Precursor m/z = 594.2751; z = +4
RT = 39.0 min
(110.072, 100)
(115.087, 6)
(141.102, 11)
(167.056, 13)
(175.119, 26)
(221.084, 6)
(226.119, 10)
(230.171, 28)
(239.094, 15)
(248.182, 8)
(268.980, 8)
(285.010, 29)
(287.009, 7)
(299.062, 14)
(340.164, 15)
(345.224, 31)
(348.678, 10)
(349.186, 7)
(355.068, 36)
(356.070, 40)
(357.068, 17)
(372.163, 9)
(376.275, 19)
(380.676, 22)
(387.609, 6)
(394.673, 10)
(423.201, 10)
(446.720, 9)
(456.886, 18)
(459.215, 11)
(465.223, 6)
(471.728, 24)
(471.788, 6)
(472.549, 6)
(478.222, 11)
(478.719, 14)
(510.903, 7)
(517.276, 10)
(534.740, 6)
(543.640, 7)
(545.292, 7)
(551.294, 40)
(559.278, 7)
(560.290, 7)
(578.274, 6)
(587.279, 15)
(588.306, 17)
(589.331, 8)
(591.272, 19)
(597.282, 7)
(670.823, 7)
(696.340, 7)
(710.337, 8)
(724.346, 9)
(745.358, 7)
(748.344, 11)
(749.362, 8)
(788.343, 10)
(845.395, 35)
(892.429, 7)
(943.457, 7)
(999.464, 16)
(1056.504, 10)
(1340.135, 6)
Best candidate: (tmt)-M(ox)C(cam)NHPAPQHGGPPC(cam)AGDAVR, firm
Mods: a TMT 6/10/11-plex tag on the N-terminus, oxidation on M1, carbamidomethylation on C2 and carbamidomethylation on C14; Molecular formula: C94[13C]4H153N32[15N]O30S3; Theoretical neutral mass: 2373.0728 Da; Share of listed intensity explained: 49%; Bond coverage: 13 of 19; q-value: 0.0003; Order not shown by the fragments: M1-H4, P7-Q8, G16-D17, A18-V19
What each peak is: imm H (110.07) | y1 (175.12) | int PQ (226.12) | intact tag (230.17) | y3 (345.22) | b4²⁺ (394.67) | y8²⁺ (423.20) | b10³⁺ (459.22) | y9²⁺ (471.73) | b11³⁺ (478.22) | b6²⁺ (478.72) | y5 (517.28) | parent-CH4SO⁴⁺ (578.27) | b3-CH4SO (587.28) | y6 (588.31) | b8²⁺ (591.27) | y12²⁺ (597.28) | b4-CH4SO (724.35) | y15²⁺ (745.36) | y7 (748.34) | b4 (788.34) | y8 (845.40) | b6-CH4SO (892.43) | y10 (999.46) | y11 (1056.50)

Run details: The sample was taken from Canis lupus familiaris. For digestion, trypsin was used. Instrument: Q Exactive Plus.